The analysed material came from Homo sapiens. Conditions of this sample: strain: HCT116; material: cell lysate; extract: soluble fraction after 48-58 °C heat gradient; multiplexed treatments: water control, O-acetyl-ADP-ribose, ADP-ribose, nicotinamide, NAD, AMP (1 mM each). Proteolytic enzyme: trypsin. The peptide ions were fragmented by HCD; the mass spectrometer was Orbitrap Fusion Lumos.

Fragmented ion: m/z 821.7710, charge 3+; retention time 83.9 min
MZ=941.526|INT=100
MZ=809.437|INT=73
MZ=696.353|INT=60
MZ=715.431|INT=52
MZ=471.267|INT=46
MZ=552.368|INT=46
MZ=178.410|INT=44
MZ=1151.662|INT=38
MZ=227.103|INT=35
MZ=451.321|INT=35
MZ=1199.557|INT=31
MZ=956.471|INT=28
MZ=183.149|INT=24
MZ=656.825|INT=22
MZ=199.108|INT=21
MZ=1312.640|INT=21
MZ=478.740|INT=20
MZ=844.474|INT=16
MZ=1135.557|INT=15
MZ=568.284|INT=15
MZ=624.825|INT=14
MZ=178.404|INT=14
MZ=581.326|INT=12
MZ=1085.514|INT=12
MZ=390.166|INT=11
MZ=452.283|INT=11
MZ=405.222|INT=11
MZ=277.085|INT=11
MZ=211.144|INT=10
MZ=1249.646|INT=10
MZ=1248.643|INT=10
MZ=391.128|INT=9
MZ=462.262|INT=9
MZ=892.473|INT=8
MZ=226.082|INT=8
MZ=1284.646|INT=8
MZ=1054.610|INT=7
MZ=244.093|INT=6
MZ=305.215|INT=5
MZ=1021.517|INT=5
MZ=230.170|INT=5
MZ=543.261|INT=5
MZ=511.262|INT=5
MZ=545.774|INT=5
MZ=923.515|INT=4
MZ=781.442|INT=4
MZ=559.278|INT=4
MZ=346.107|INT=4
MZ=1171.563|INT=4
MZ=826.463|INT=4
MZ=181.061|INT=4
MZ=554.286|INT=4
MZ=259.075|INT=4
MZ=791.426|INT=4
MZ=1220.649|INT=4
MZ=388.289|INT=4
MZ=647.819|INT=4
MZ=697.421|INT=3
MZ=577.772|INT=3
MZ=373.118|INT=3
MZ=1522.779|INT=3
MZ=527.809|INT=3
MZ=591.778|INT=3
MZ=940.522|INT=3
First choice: [+304.2071]-FEDLM[+15.9949]ENLPLPEYTK[+304.2071]
Match confidence: very high
Formula: C100[13C]14H177N19[15N]4O34S
Theoretical neutral mass: 2462.2900 Da
Error: +0.5 ppm
Intensity explained: 81%
Cleavages seen: 14 of 14
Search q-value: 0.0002
Taxon: Homo sapiens
Precursor neutral mass: 2462.291 Da
Residues whose order the peaks leave open: none
Peak assignments:
MZ=941.526|INT=100 y5
MZ=809.437|INT=73 b4
MZ=696.353|INT=60 b3
MZ=715.431|INT=52 y3
MZ=471.267|INT=46 y5^2
MZ=552.368|INT=46 y2
MZ=178.410|INT=44 ?
MZ=1151.662|INT=38 y7
MZ=227.103|INT=35 int. PE
MZ=451.321|INT=35 y1
MZ=1199.557|INT=31 b7
MZ=956.471|INT=28 b5
MZ=183.149|INT=24 int. LP-CO
MZ=656.825|INT=22 ?
MZ=199.108|INT=21 int. PE-CO
MZ=1312.640|INT=21 b8
MZ=478.740|INT=20 ?
MZ=844.474|INT=16 y4
MZ=1135.557|INT=15 b7-CH4SO
MZ=568.284|INT=15 ?
MZ=624.825|INT=14 ?
MZ=178.404|INT=14 ?
MZ=581.326|INT=12 b2
MZ=1085.514|INT=12 b6
MZ=390.166|INT=11 int. LM[+15.9949]E
MZ=452.283|INT=11 b1
MZ=405.222|INT=11 ?
MZ=277.085|INT=11 int. M[+15.9949]E
MZ=211.144|INT=10 int. LP
MZ=1249.646|INT=10 b8-CH4SO+i
MZ=1248.643|INT=10 b8-CH4SO
MZ=391.128|INT=9 int. M[+15.9949]EN
MZ=462.262|INT=9 y5-H2O^2
MZ=892.473|INT=8 b5-CH4SO
MZ=226.082|INT=8 int. EN-H2O
MZ=1284.646|INT=8 a8
MZ=1054.610|INT=7 y6
MZ=244.093|INT=6 int. EN
MZ=305.215|INT=5 tag ion
MZ=1021.517|INT=5 b6-CH4SO
MZ=230.170|INT=5 ?
MZ=543.261|INT=5 ?
MZ=511.262|INT=5 ?
MZ=545.774|INT=5 ?
MZ=923.515|INT=4 y5-H2O
MZ=781.442|INT=4 a4
MZ=559.278|INT=4 ?
MZ=346.107|INT=4 ?
MZ=1171.563|INT=4 a7
MZ=826.463|INT=4 y4-H2O
MZ=181.061|INT=4 ?
MZ=554.286|INT=4 ?
MZ=259.075|INT=4 int. M[+15.9949]E-H2O
MZ=791.426|INT=4 b4-H2O
MZ=1220.649|INT=4 ?
MZ=388.289|INT=4 ?
MZ=647.819|INT=4 ?
MZ=697.421|INT=3 y3-H2O
MZ=577.772|INT=3 ?
MZ=373.118|INT=3 int. M[+15.9949]EN-H2O
MZ=1522.779|INT=3 b10
MZ=527.809|INT=3 y6^2
MZ=591.778|INT=3 ?
MZ=940.522|INT=3 ?